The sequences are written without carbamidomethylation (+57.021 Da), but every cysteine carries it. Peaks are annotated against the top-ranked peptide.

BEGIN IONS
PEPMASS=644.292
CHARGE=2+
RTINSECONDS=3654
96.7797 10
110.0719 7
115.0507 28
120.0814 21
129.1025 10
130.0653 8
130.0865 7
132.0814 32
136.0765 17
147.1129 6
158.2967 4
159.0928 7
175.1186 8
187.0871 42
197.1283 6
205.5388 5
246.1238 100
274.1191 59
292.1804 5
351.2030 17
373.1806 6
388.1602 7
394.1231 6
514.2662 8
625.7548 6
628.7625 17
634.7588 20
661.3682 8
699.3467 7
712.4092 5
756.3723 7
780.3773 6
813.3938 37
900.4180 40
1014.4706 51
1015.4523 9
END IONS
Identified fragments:
147.1129,y1 +K
351.2030,y3 +GF
514.2662,y4 +Y
699.3467,y6 +AN
756.3723,y7 +G
813.3938,y8 +G
900.4180,y9 +S
1014.4706,y10 +N
274.1191,b2 +SW
388.1602,b3 +N
129.1025,y1-H2O
130.0865,y1-NH3
246.1238,a2
115.0507,int(GG)
120.0814,imm(F)
136.0765,imm(Y)
159.0928,imm(W)
Leading candidate: SWNSGGANYGFK
Reliability: 99%
Modifications: none; Formula: C58H78N16O18; Theoretical neutral mass: 1286.5680 Da; Matched intensity: 67%; Backbone bonds with an ion: 8 of 11; Organism: Bacillus subtilis; Observed mass: 1286.569 Da

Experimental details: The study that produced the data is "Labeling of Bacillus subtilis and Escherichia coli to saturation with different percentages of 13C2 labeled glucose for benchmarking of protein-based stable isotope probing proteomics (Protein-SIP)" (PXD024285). The study covers Escherichia coli and Bacillus subtilis subsp. subtilis 6051-HGW. Benchmark for protein-based stable isotope probing: Escherichia coli and Bacillus subtilis pure cultures were grown to saturation labeling with glucose in which 0 to 10% was replaced by single-carbon labeled 13C2 glucose (eight levels, triplicate cultures). Proteomes were measured to test algorithms estimating 13C content of peptides. Conditions of this sample: strain: ATCC 6051; material: cells; medium: Bacillus minimal medium with glucose; treatment: glucose-2-13C labeling; dose: 0% 13C2 glucose (natural abundance). Digest: trypsin. The fragmentation method was HCD, and the measurements were made on Q Exactive Plus.